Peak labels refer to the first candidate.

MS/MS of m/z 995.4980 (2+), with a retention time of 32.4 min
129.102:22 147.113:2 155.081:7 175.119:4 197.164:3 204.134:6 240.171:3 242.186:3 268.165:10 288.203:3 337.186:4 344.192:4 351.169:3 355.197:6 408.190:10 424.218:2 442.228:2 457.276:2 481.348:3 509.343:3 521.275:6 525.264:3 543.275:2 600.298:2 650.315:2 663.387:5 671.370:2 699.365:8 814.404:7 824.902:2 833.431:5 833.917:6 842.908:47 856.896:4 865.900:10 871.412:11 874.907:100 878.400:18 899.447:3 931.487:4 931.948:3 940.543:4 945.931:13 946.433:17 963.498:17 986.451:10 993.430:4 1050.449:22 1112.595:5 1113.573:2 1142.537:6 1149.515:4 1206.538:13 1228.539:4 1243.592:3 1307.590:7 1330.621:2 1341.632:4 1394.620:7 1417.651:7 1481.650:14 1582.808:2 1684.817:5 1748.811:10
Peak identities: 147.113 is y1 +K; 204.134 is y2 +G; 351.169 is y3 +M(+15.99); 408.190 is y4 +G; 521.275 is y5 +L; 650.315 is y6 +E; 878.400 is y9 +GGN; 993.430 is y10 +D; 1050.449 is y11 +G; 1149.515 is y12 +V; 1206.538 is y13 +G; 1307.590 is y14 +T; 1394.620 is y15 +S; 1481.650 is y16 +S; 1748.811 is y19 +PGI; 874.907 is y19^2+; 242.186 is b2 +KI; 509.343 is b5 +PGI; 940.543 is b10; 1112.595 is b12 +GD; 1582.808 is b17; 129.102 is y1-18; 344.192 is y4-64; 457.276 is y5-64; 814.404 is y9-64; 986.451 is y11-64; 1142.537 is y13-64; 1243.592 is y14-64; 1330.621 is y15-64; 1417.651 is y16-64; 1684.817 is y19-64; 842.908 is y19-64^2+; 865.900 is y19-18^2+; 481.348 is a5; 963.498 is prec-64^2+; 155.081 is internal PG; 268.165 is internal IPG; 355.197 is internal PGIS; 442.228 is internal PGISS; 543.275 is internal PGISST
Sequence: KIPGISSTGVGDGGNELGM(+15.99)GK
ID confidence: near certain
Alternative assignments: -
Chemical formula: C82H140N24O31S
Calculated monoisotopic mass: 1988.9837 Da
Mass error: -1.1 ppm
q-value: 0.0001
Protein match: D-glutamate cyclase, mitochondrial (DGLUCY, Q7Z3D6)
Precursor neutral mass: 1988.981 Da

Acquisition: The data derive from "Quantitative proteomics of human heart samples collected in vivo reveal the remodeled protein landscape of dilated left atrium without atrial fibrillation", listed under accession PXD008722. Sample source (organism): Homo sapiens. The sample: material: right atrium biopsy; clinical group: mitral valve regurgitation; fraction: 12. Proteins were digested with trypsin. The spectra come from Q Exactive, and fragmentation was by HCD.